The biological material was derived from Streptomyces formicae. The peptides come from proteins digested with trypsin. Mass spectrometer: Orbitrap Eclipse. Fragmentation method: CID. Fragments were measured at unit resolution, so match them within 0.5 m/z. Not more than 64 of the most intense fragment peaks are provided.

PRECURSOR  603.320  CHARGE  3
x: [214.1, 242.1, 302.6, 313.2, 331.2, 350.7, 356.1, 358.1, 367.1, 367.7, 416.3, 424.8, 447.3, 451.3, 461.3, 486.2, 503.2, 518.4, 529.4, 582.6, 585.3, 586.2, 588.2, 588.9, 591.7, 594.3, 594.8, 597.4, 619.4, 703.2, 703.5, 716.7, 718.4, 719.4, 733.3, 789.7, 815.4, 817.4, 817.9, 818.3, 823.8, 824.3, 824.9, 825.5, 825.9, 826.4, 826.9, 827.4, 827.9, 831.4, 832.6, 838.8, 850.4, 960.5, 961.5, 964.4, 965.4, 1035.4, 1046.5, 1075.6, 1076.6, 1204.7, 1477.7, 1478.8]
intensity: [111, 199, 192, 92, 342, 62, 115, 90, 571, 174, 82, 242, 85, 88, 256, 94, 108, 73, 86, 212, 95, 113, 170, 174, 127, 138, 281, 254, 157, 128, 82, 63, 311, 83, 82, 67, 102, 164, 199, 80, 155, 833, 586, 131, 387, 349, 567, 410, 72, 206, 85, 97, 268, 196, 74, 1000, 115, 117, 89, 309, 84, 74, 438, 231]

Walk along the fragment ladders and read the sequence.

Precursor record: m/z 603.320 | charge 3+ | neutral mass 1806.938 Da.

y-ion series, C-terminus onward, starting at 19.018 (water plus a proton):
y2 331.2: +312.2 = a gap consistent with R + R
y4 503.2: +172.0 = tentatively A + T, or D + G, order unknown
y6 733.3: +230.1 = tentatively D + D, or E + T, or M + V, order unknown
Subtracting the last y ion from MH+: 1074.6 = a gap that this step does not resolve

Stepping through the b ions from the N-terminus, beginning from a proton (1.007):
b2 447.3: +446.3 = a gap consistent with A + A, after taking off the terminal +304.21
b3 518.4: +71.1 = A
b4 619.4: +101.0 = T
b5 718.4: +99.0 = V
b6 831.4: +113.0 = L/I
b7 960.5: +129.1 = E
b8 1075.6: +115.1 = D
b9 1204.7: +129.1 = E
b 1477.7: +273.0 = tentatively C(+57.02) + L/I, or S + W, order unknown
Interval from the last b ion to the full peptide (MH+ less H2O): 312.2 = a gap consistent with R + R

Across the two ladders, b 1204.7 to the complement of y 503.2: 101.1 = T

So far the sequence reads <446.3>ATVLEDET<172.0><312.2>, with masses in place of the unread parts. L stands for leucine or isoleucine, which have the same mass.

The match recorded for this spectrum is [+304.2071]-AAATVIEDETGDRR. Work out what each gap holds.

[+304.2071]-AA accounts for the 446.3 gap (calc. 446.281).
GD accounts for the 172.0 gap (calc. 172.048).
RR accounts for the 312.2 gap (calc. 312.202).
Peptide mass: 1806.940 Da (calculated).

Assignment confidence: 99%
Peak identities: y5++ 302.6 | y2-H2O 313.2 | y2 331.2 | y6++ 367.1 | y7++ 424.8 | b2 447.3 | y4-NH3 486.2 | y4 503.2 | b3 518.4 | b8-H2O++ 529.4 | y5-H2O or y10-H2O++ 586.2 | parent-H2O+++ 597.4 | b4 619.4 | y13++ 716.7 | b5 718.4 | b5 isotope 719.4 | y6 733.3 | b13++ 817.9 | b6 831.4 | b7 960.5 | b7 isotope 961.5 | b8 1075.6 | b8 isotope 1076.6 | b9 1204.7 | b12 1477.7 | b12 isotope 1478.8